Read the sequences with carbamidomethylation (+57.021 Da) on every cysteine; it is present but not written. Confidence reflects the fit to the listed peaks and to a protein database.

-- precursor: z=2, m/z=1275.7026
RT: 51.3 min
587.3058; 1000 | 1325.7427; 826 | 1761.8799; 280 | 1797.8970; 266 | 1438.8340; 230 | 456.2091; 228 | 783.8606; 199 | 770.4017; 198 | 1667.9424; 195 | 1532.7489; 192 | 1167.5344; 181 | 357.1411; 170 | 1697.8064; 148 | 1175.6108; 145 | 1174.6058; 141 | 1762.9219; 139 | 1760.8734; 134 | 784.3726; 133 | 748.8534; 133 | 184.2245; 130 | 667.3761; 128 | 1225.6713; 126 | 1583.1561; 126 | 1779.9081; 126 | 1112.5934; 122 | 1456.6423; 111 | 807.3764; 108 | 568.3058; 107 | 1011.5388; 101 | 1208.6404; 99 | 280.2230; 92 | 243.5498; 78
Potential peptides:
- LAELDDLITQLPEPTVSLIQSVR (prob. 0.60)
Fragment annotation: b7 770.4017 | b10 1112.5934 | b11-NH3 1208.6404 | b11 1225.6713 | y12 1325.7427 | y13 1438.8340 | y15 1667.9424

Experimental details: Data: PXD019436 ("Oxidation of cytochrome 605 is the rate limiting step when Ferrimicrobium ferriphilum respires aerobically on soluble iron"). Taxonomy: Ferrimicrobium acidiphilum DSM 19497. The sample: strain: DSM 19497; material: cells. Peptides were generated by digestion with trypsin. Fragmentation by HCD; spectra measured on Orbitrap Fusion.